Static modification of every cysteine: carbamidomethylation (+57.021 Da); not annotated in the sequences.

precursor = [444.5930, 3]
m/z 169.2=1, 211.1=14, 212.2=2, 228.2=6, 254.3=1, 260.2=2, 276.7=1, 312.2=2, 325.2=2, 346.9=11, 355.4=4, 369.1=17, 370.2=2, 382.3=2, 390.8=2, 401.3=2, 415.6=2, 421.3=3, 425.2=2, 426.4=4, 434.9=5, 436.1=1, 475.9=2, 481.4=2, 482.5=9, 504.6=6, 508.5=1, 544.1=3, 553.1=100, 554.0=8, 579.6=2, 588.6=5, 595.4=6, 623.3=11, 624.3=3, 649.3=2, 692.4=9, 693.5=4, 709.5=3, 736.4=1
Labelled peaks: 553.1 is y(11)++, 369.1 is y(3) or y(11)+++, 211.1 is b(2)-NH3, 623.3 is b(7), 692.4 is y(6)-NH3 or a(8), 482.5 is b(10)++, 228.2 is b(2), 504.6 is y(10)++, 426.4 is y(8)++, 355.4 is y(6)++, 624.3 is b(7) 13C, 709.5 is y(6), 382.3 is b(4), 579.6 is b(12)++
ID: ARPGVAAPSRPPR (99%)
Theoretical neutral mass: 1330.7582 Da; Mass error: -0.8 ppm; Explained intensity: 72%; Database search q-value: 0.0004; Source protein: Os01g0238600 protein (Os01g0238600, A0A0N7KCM7); Organism: Oryza sativa; Order not shown by the fragments: A1-R2, P8-R10

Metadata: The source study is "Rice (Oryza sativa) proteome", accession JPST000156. organism=Oryza sativa. Sample conditions: material: undifferentiated cultured cells; extract: tryptic digest. The protein sample was treated with trypsin for digestion. Which instrument? LTQ Orbitrap. Expect fragment mass errors of up to 0.5 m/z.